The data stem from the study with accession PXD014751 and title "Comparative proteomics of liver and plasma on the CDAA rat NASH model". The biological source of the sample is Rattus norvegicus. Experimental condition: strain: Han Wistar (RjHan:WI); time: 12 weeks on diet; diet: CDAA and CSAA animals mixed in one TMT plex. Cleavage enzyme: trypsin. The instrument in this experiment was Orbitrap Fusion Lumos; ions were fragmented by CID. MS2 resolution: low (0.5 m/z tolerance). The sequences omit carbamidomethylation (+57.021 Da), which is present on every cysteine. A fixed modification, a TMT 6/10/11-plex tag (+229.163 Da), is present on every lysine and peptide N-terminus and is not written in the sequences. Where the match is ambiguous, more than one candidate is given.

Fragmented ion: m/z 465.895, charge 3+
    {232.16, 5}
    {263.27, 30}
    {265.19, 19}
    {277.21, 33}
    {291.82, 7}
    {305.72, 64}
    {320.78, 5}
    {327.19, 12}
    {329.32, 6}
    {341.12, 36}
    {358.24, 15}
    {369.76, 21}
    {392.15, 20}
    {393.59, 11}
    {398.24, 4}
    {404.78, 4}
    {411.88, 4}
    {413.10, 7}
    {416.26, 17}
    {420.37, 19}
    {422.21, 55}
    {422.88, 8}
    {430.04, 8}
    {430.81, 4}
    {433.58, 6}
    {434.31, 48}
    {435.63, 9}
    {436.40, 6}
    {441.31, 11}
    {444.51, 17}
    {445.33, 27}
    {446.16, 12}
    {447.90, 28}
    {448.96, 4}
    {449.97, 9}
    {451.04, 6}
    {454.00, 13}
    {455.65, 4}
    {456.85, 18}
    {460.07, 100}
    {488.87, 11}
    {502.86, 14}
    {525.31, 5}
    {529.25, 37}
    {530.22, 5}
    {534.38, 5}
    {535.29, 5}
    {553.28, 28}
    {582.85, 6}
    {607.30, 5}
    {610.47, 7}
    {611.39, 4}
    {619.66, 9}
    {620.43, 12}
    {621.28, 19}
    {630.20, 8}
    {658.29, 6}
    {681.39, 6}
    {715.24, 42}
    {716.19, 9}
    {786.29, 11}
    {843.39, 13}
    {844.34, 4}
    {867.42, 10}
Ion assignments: 232.16 y2; 265.19 y4++; 277.21 b3++; 305.72 b4++; 329.32 b1; 341.12 b5++; 358.24 y6++; 369.76 b6++; 392.15 y3; 393.59 y7++; 398.24 b2-H2O; 416.26 b2; 422.21 y8++; 434.31 b7++; 460.07 prec-H2O+++; 502.86 b8++; 529.25 y4; 530.22 y4 isotope; 534.38 y10++; 535.29 b3-H2O; 553.28 b3; 582.85 b9++; 610.47 b4; 658.29 y5; 681.39 b5; 715.24 y6; 716.19 y6 isotope; 786.29 y7; 843.39 y8; 844.34 y8 isotope; 867.42 b7
Rank 1: VSHGAGEHCGR
Estimated probability: 99%
Mods: only the fixed ones | Formula: C53[13C]4H91N20[15N]O18S | Monoisotopic mass: 1394.6676 Da | Intensity explained: 65% | Bond coverage: 9 of 10 | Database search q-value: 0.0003 | Source protein: Monoglyceride lipase (Mgll, Q8R431) | Residues: 47-57 | Taxon: Rattus norvegicus | Measured neutral mass: 1394.663 Da | Cleavage: one end was not made by the enzyme | Order taken from the database: G10-R11